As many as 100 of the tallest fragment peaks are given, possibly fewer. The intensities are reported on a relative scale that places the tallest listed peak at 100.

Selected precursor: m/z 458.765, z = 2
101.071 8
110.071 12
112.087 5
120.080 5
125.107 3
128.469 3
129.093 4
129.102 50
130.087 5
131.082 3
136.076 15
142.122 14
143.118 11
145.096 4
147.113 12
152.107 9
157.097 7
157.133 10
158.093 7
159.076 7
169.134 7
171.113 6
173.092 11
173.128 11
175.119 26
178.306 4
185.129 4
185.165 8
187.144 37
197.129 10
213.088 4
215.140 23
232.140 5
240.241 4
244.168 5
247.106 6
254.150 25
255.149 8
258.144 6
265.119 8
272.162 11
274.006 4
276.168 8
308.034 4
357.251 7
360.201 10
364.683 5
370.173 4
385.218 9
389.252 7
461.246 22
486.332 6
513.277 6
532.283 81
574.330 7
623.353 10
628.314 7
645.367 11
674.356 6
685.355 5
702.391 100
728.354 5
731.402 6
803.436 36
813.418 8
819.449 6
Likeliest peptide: ITGLATQGR
Posterior probability: 0.50
Other contenders: ITGIATQGR - 0.50
I/L variants: identical fragment masses.
Observed mass: 915.515 Da
Matched peaks (top candidate): 702.391 = y7, 532.283 = y5, 187.144 = a2, 803.436 = y8, 175.119 = y1, 254.150 = b3-H2O, 215.140 = b2, 461.246 = y4, 143.118 = int. GL-CO, 272.162 = b3, 645.367 = y6, 173.092 = int. AT, 197.129 = b2-H2O, 157.133 = int. LA-CO, 360.201 = y3, 101.071 = immonium Q, 159.076 = int. TG, 158.093 = y1-NH3, 171.113 = int. GL, 244.168 = a3, 232.140 = y2, 685.355 = y7-NH3, 112.087 = immonium R-NH3, 185.129 = int. LA, 145.096 = int. AT-CO, 131.082 = int. TG-CO

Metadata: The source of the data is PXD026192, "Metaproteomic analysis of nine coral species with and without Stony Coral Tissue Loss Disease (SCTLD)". Digestion of the proteins employed trypsin. The peptides were measured on Orbitrap Fusion Lumos.